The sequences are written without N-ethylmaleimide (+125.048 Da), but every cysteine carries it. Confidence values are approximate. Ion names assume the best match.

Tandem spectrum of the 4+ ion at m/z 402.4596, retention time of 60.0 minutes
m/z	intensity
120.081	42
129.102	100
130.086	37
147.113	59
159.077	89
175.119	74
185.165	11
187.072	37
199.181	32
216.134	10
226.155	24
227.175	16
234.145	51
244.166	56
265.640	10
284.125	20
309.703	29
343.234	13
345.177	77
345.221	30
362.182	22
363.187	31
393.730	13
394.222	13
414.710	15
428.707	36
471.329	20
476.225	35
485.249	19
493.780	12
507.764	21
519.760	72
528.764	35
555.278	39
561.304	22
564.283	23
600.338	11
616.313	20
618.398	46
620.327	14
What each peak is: 129.102 -> y1-H2O | 130.086 -> y1-NH3 | 147.113 -> y1 | 216.134 -> y2-H2O | 234.145 -> y2 | 345.177 -> y3-H2O | 362.182 -> b3-H2O | 363.187 -> y3 | 428.707 -> b8-H2O++ | 476.225 -> b4-H2O | 485.249 -> b9-H2O++ | 507.764 -> y10++ | 528.764 -> b10-H2O++ | 564.283 -> b11-H2O++ | 620.327 -> y6
Leading candidate: EIHNVGSHLSAVESK
Confidence: high, 90%
Mods: none
Precursor error: -1.1 ppm
Matched intensity: 43%
Protein: Structural maintenance of chromosomes protein (SMC1, Q9VCD8)
Residues: 927-941
Taxon: Drosophila melanogaster
Measured neutral mass: 1605.809 Da
Order not shown by the fragments: E1-V5, G6-L9, S10-V12

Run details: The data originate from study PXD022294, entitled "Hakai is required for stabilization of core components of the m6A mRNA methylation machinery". Species: Drosophila melanogaster. Sample details: strain: S2R+; material: cells; genotype: control knockdown (lacZ dsRNA). Protein digestion was performed with trypsin. Run on Q Exactive Plus, fragmented with HCD.